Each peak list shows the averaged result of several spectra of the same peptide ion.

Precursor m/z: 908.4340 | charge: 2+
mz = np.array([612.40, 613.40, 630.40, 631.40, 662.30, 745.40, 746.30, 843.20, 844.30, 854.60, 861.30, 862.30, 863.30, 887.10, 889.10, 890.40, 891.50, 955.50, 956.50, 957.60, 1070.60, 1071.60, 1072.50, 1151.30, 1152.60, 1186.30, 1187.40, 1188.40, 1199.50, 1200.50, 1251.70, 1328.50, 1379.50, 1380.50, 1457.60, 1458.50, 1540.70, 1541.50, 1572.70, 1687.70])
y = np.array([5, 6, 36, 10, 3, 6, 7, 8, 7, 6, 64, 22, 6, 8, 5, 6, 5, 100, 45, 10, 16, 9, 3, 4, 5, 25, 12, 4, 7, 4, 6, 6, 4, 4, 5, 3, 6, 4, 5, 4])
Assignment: KDDEEEDPLDQLITR, 0.99
Mods: none | Matched intensity: 82% | Bond coverage: 9 of 14
Fragment annotation: 612.40 (y5-H2O) | 613.40 (y5-NH3) | 630.40 (y5) | 631.40 (y5 13C) | 745.40 (y6) | 746.30 (b6) | 843.20 (b7-H2O) | 861.30 (b7) | 862.30 (b7 13C) | 955.50 (y8) | 956.50 (y8 13C) | 1070.60 (y9) | 1071.60 (y9 13C) | 1186.30 (b10) | 1187.40 (b10 13C) | 1199.50 (y10) | 1200.50 (y10 13C) | 1457.60 (y12) | 1458.50 (y12 13C) | 1540.70 (b13) | 1541.50 (b13 13C) | 1572.70 (y13) | 1687.70 (y14)

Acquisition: Source organism: Rattus norvegicus. The method of fragmentation was CID. Expect fragment mass errors of up to 0.5 m/z.